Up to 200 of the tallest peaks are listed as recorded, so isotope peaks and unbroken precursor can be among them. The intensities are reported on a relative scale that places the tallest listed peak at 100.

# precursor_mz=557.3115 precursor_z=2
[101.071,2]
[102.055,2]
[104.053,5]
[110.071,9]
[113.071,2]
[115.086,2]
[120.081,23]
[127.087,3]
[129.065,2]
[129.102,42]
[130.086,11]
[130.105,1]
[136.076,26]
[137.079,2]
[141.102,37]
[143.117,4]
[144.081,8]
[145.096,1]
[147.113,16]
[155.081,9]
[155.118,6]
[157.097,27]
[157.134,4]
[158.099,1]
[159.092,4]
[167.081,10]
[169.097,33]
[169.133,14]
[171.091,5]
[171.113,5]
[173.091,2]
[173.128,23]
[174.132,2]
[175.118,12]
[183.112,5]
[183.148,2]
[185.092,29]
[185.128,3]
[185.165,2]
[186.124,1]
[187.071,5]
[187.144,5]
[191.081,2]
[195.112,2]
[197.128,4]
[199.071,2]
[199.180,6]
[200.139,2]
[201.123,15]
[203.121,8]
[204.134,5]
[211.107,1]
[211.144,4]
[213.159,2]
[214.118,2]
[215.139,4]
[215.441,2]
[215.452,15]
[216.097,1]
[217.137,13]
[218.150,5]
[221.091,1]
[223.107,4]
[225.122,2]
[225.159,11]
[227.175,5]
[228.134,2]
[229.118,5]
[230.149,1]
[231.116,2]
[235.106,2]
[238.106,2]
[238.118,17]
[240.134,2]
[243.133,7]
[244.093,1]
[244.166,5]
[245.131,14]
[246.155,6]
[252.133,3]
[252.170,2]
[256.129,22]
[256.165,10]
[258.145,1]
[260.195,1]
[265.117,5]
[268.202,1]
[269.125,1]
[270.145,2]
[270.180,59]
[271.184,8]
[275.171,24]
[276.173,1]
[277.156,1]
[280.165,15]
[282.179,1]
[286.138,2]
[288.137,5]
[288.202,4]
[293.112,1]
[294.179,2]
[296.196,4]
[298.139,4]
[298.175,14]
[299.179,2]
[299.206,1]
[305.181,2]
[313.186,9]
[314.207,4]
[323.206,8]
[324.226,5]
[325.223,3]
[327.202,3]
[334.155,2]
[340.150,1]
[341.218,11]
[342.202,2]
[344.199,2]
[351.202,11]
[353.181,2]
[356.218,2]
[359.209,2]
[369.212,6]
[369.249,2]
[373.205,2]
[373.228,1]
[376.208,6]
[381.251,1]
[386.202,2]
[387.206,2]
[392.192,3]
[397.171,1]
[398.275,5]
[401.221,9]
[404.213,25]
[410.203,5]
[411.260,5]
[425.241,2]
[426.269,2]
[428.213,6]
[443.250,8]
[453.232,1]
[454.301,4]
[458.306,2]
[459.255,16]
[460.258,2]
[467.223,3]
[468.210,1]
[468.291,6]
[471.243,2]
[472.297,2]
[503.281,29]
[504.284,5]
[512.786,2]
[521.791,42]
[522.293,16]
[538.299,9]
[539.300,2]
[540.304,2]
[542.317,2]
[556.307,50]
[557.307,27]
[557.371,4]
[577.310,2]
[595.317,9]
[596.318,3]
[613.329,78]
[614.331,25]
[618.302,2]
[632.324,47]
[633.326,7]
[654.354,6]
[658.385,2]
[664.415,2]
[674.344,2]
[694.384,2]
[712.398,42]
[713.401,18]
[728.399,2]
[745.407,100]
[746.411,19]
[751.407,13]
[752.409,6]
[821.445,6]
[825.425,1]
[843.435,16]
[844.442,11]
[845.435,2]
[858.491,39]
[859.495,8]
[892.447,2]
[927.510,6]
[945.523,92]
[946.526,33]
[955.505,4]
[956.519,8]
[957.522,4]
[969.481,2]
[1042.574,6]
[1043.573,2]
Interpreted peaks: 147.113 y1 +K; 218.150 y2 +A; 275.171 y3 +G; 404.213 y4 +E; 503.281 y5 +V; 632.324 y6 +Q[Deamidated]; 745.407 y7 +L; 373.205 y7++; 858.491 y8 +I; 945.523 y9 +S; 1042.574 y10 +P; 521.791 y10++; 169.097 b2 +AP; 256.129 b3 +S; 369.212 b4 +I; 129.102 y1-H2O; 130.086 y1-NH3; 200.139 y2-H2O; 201.123 y2-NH3; 258.145 y3-NH3; 386.202 y4-H2O; 927.510 y9-H2O; 512.786 y10-H2O++; 238.118 b3-H2O; 351.202 b4-H2O; 821.445 b8-H2O; 141.102 a2; 228.134 a3; 341.218 a4; 557.307 prec++; 101.071 internal GA-CO; 129.065 internal GA; 157.097 internal PS-CO; 167.081 internal PS-H2O; 185.092 internal PS; 187.071 internal EG; 199.180 internal IL-CO; 215.139 internal LQ[Deamidated]-CO; 227.175 internal IL; 229.118 internal Q[Deamidated]V; 243.133 internal LQ[Deamidated]; 280.165 internal PSI-H2O; 286.138 internal VEG; 296.196 internal SIL-H2O; 298.175 internal PSI; 314.207 internal SIL; 342.202 internal LQ[Deamidated]V; 356.218 internal ILQ[Deamidated]; 411.260 internal PSIL; 443.250 internal SILQ[Deamidated]; 471.243 internal LQ[Deamidated]VE; 540.304 internal PSILQ[Deamidated]; 102.055 immonium E; 130.105 y1-H2O 13C; 158.099 internal PS-CO 13C; 276.173 y3 13C; 299.179 internal PSI 13C; 504.284 y5 13C; 522.293 y10++ 13C; 633.326 y6 13C; 746.411 y7 13C; 859.495 y8 13C; 946.526 y9 13C; 1043.573 y10 13C
Best match: APSILQ[Deamidated]VEGAK
P(correct): 99%
Chemical formula: C49H84N12O17; Theoretical neutral mass: 1112.6077 Da; Share of listed intensity explained: 52%; Bond coverage: 10 of 10; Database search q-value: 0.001; Precursor neutral mass: 1112.608 Da; Order not shown by the fragments: none

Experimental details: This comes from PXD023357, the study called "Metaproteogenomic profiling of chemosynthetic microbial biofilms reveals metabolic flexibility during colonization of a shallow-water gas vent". The peptides result from digestion with trypsin.